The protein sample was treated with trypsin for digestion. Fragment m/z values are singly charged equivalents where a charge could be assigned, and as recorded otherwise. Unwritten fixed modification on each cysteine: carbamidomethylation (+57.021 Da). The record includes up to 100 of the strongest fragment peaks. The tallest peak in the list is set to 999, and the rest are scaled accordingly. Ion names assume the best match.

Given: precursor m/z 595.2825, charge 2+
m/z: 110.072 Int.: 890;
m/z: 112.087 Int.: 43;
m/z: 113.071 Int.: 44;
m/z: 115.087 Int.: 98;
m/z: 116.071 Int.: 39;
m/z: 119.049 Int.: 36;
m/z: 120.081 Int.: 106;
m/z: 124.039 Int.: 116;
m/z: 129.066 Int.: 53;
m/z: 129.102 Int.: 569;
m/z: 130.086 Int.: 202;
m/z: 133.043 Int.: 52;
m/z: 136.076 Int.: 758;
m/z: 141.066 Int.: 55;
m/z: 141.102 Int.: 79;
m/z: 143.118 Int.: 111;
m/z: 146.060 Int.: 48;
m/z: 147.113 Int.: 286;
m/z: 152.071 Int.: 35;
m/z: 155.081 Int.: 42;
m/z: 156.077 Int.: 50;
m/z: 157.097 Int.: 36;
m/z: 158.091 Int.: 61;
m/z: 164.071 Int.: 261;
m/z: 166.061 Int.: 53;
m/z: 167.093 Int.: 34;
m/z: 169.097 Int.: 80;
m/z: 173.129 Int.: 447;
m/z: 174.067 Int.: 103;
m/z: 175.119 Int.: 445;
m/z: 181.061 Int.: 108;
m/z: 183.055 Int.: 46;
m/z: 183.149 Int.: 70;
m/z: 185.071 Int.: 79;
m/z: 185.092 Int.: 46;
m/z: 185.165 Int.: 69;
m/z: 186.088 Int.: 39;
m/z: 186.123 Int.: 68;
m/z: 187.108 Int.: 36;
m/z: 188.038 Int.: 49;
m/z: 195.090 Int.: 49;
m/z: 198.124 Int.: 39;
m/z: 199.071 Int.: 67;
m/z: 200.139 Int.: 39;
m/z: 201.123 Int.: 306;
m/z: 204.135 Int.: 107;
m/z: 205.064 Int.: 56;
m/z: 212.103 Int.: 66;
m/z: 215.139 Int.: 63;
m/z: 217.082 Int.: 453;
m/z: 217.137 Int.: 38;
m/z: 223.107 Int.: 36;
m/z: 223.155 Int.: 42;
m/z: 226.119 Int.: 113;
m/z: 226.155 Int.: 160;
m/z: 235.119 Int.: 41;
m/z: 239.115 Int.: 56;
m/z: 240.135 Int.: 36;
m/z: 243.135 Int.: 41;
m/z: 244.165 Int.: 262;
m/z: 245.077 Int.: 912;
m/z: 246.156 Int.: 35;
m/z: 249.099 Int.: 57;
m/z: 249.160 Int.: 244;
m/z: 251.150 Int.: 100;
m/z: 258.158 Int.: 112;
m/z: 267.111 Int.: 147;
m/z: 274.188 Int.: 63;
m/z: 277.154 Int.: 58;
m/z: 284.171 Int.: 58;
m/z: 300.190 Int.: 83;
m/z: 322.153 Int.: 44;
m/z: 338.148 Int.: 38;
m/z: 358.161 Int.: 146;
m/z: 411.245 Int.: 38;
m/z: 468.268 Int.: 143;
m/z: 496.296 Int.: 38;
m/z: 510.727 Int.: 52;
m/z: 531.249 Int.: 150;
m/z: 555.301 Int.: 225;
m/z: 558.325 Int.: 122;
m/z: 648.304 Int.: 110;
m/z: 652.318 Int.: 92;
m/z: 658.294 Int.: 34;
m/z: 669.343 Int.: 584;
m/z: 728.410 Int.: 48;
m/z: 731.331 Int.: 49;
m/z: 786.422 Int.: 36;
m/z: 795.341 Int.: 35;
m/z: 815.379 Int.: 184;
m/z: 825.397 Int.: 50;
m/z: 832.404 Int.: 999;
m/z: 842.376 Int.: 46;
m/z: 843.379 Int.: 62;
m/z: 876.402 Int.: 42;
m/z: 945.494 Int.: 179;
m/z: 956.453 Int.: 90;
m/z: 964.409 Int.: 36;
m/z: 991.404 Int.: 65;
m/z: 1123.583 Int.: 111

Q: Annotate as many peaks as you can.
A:
Imm-H: 110.072
Imm-R-NH3: 112.087
Imm-Y: 136.076
y1-NH3+: 158.091
y1+: 175.119
internal EI-CO: 215.139
a2+: 217.082
internal EI: 243.135
b2+: 245.077
internal IY-CO: 249.160
y2+: 274.188
internal IY: 277.154
b3+: 358.161
y3+: 411.245
y4+: 468.268
y5+: 555.301
y6-NH3+: 652.318
y6+: 669.343
y7-NH3+: 815.379
y7+: 832.404
y8+: 945.494

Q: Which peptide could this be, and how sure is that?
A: DEIYNSGHVR
Certainty: very strong, 99%